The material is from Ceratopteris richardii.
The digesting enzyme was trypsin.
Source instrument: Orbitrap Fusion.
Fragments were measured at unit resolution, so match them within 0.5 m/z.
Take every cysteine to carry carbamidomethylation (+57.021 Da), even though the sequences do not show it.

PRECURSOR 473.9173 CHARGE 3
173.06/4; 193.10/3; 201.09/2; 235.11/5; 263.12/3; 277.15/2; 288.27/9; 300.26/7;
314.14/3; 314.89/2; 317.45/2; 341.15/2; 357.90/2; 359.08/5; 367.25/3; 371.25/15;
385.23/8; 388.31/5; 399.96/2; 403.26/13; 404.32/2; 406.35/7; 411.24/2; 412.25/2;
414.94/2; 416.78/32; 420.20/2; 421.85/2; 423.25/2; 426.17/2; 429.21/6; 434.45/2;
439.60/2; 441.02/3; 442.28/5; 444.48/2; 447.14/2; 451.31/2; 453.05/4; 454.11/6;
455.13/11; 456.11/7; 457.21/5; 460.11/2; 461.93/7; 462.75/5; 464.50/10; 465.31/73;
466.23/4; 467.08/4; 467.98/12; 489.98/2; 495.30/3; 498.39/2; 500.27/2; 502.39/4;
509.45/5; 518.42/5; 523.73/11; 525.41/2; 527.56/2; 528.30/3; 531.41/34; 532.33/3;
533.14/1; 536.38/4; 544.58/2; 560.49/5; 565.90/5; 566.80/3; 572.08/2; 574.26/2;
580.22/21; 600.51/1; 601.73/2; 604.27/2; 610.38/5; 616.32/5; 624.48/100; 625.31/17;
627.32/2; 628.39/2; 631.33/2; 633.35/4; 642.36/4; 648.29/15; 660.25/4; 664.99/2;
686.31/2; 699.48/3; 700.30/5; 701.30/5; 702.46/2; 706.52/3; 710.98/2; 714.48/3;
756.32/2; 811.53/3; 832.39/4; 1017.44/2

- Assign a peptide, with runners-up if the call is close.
  GDWIHPSELPIR (prob. 99%)

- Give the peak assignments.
  173.06 -> b2; 288.27 -> y2; 341.15 -> b3-H2O; 359.08 -> b3; 385.23 -> y3; 406.35 -> y7^2; 416.78 -> y10^3; 455.13 -> y11^3; 467.98 -> precursor-H2O^3; 498.39 -> y4; 531.41 -> y9^2; 624.48 -> y10^2; 714.48 -> y6; 811.53 -> y7

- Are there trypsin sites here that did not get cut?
  No missed cleavages.

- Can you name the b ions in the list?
  b2 and b3.

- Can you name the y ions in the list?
  y2, y3, y4, y6, y7, y9, y10 and y11.